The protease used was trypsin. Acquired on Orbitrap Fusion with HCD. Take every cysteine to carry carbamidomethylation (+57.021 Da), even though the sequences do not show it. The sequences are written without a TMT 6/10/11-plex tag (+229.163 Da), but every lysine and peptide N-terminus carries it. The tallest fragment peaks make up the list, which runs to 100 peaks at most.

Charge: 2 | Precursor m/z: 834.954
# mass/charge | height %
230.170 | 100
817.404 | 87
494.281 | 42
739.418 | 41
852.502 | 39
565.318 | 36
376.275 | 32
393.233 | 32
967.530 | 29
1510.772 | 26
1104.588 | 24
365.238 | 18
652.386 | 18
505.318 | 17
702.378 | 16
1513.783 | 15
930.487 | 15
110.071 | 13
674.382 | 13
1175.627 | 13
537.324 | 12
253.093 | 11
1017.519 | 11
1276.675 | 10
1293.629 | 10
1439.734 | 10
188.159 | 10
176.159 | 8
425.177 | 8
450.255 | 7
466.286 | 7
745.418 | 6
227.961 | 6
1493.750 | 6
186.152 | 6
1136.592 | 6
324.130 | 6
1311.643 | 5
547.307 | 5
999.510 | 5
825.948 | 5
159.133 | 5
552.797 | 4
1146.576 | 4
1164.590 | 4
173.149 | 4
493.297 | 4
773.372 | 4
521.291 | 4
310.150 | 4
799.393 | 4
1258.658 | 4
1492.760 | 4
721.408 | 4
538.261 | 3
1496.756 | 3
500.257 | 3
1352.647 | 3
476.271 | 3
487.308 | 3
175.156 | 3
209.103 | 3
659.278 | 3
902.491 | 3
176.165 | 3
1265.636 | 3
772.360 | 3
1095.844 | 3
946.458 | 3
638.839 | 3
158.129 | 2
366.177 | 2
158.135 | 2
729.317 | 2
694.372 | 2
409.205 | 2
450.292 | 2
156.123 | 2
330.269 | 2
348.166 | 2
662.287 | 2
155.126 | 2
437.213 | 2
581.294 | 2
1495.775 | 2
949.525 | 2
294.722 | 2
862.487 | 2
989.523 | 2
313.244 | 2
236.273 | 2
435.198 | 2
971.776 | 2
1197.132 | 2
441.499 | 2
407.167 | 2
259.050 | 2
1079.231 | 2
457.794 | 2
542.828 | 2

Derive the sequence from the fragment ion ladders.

The precursor appears at m/z 834.954 with charge 2+; its neutral mass is 1667.893 Da.

y-ion series, C-terminus onward, starting at 19.018 (water plus a proton):
y1 376.275: +357.257 = K(+229.16)
y2 505.318: +129.043 = E
y3 652.386: +147.068 = F
y4 739.418: +87.032 = S
y5 852.502: +113.084 = L/I
y6 967.530: +115.028 = D
y7 1104.588: +137.058 = H
y8 1175.627: +71.039 = A
y9 1276.675: +101.048 = T
Final y -> MH+: 392.23 = Y with the terminal +229.16

Series: b; read from: N-terminus; start: a proton (1.007):
b1 393.233: +392.226 = Y with the terminal +229.16
b2 494.281: +101.048 = T
b3 565.318: +71.037 = A
b4 702.378: +137.060 = H
b5 817.404: +115.026 = D
b6 930.487: +113.083 = L/I
b7 1017.519: +87.032 = S
b8 1164.590: +147.071 = F
b9 1293.629: +129.039 = E
Mass difference, last b ion to MH+ minus H2O: 357.26 = K(+229.16)

Peptide: YTAHDISFEK | calculated mass: 1667.892 Da. The steps do not tell L from I, so the letters chosen there are not shown by the ladders.

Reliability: 99%
Fragment assignments: 376.275 (y1); 505.318 (y2); 652.386 (y3); 739.418 (y4); 852.502 (y5); 967.530 (y6); 1104.588 (y7); 552.797 (y7^2+); 1175.627 (y8); 1276.675 (y9); 638.839 (y9^2+); 393.233 (b1); 494.281 (b2); 565.318 (b3); 702.378 (b4); 817.404 (b5); 409.205 (b5^2+); 930.487 (b6); 1017.519 (b7); 1164.590 (b8); 1293.629 (b9); 487.308 (y2-18); 721.408 (y4-18); 949.525 (y6-18); 1258.658 (y9-18); 476.271 (b2-18); 547.307 (b3-18); 799.393 (b5-18); 999.510 (b7-18); 500.257 (b7-18^2+); 1146.576 (b8-18); 365.238 (a1); 466.286 (a2); 537.324 (a3); 674.382 (a4); 902.491 (a6); 989.523 (a7); 1136.592 (a8); 1265.636 (a9); 825.948 (p-18^2+); 209.103 (internal-AH); 253.093 (internal-HD); 310.150 (internal-TAH); 324.130 (internal-AHD); 366.177 (internal-HDI); 425.177 (internal-TAHD); 437.213 (internal-AHDI); 110.071 (imm. H); 230.170 (cleaved tag)